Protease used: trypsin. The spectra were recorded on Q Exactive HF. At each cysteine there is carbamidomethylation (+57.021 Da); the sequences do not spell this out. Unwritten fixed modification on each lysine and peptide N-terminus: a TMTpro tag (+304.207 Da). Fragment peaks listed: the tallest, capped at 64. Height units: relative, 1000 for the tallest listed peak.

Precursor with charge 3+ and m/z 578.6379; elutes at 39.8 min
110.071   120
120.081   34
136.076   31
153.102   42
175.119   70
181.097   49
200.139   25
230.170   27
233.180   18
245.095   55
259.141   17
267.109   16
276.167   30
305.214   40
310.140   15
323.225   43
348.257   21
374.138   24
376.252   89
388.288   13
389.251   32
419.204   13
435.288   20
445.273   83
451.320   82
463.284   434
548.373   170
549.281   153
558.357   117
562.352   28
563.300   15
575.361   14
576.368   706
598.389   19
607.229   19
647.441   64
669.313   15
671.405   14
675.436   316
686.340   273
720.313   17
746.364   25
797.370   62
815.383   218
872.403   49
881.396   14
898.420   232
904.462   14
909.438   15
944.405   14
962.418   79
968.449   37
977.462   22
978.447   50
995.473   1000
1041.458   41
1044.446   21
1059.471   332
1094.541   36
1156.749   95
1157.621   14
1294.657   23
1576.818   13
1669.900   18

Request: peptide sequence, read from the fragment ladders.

The precursor has m/z 578.6379 and charge 3+, which gives a neutral mass of 1732.892 Da.

Here is the y series, read from the C-terminus and starting from water plus a proton (19.018):
y1 175.119: +156.101 = R
y2 276.167: +101.048 = T
y3 389.251: +113.084 = L/I
y4 549.281: +160.030 = C(+57.02)
y5 686.340: +137.059 = H
y6 815.383: +129.043 = E
y7 962.418: +147.035 = M(+15.99)
y8 1059.471: +97.053 = P
Interval from the last y ion to the full peptide (MH+): 674.43 = an unread stretch

From the N-terminus, the b series, with one proton (1.007) as its origin:
b1 376.252: +375.245 = A with the terminal +304.21
b2 463.284: +87.032 = S
b3 576.368: +113.084 = L/I
b4 675.436: +99.068 = V

The matching peptide is ASLVPM[+15.9949]EHCITR; 1732.893 Da is its calculated mass. The ladders do not distinguish L from I.

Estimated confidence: confident
Fragment assignments:
| m/z | ion |
|---|---|
| 110.071 | imm H |
| 175.119 | y1 |
| 245.095 | int PM[+15.9949] |
| 259.141 | y2-NH3 |
| 267.109 | int EH |
| 276.167 | y2 |
| 305.214 | cleaved tag |
| 348.257 | a1 |
| 374.138 | int PM[+15.9949]E |
| 376.252 | b1 |
| 389.251 | y3 |
| 435.288 | a2 |
| 445.273 | b2-H2O |
| 463.284 | b2 |
| 548.373 | a3 |
| 549.281 | y4 |
| 558.357 | b3-H2O |
| 576.368 | b3 |
| 647.441 | a4 |
| 669.313 | y5-NH3 |
| 675.436 | b4 |
| 686.340 | y5 |
| 797.370 | y6-H2O |
| 815.383 | y6 |
| 898.420 | y7-CH4SO |
| 944.405 | y7-H2O |
| 962.418 | y7 |
| 995.473 | y8-CH4SO |
| 1041.458 | y8-H2O |
| 1059.471 | y8 |
| 1094.541 | y9-CH4SO |
| 1294.657 | y11-CH4SO |